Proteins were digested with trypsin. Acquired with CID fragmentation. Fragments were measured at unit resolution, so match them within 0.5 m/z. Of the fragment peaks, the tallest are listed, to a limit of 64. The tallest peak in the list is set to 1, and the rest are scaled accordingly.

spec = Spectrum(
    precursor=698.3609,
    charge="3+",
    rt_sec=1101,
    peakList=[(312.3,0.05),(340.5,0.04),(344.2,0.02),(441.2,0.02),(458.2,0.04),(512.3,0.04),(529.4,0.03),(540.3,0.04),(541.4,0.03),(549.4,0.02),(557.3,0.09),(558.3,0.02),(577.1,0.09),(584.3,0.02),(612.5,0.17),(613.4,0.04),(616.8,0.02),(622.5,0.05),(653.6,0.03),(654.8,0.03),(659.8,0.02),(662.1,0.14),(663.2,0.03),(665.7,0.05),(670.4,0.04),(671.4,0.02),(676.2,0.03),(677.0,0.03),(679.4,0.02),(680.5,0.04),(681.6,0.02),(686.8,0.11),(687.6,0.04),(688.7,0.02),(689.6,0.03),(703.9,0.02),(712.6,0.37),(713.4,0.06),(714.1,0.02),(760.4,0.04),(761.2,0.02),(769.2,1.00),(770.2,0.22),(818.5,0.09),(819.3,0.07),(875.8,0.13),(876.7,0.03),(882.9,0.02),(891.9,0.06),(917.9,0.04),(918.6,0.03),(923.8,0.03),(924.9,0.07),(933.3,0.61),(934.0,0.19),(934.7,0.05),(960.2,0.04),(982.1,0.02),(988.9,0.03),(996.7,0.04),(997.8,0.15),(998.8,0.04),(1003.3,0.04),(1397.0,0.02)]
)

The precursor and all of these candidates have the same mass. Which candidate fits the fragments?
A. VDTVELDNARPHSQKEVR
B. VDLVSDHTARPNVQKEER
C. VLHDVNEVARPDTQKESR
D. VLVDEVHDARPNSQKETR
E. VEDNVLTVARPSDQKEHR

Answer E: VEDNVLTVARPSDQKEHR. Matching b and y ions: 4 for A, 5 for B, 3 for C, 6 for D and 20 for E.

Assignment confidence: secure
Marked peaks: y_2 = 312.3; y_3 = 441.2; y_8 = 996.7; y_9^2 = 577.1; y_10^2 = 612.5; y_11^2 = 662.1; y_12^2 = 712.6; y_13^2 = 769.2; y_15^2 = 875.8; y_16^2 = 933.3; y_17^2 = 997.8; b_3 = 344.2; b_4 = 458.2; b_5 = 557.3; b_6 = 670.4; b_10^2 = 549.4; b_17^2 = 960.2; y_5-H2O = 679.4; b_5 M+1 = 558.3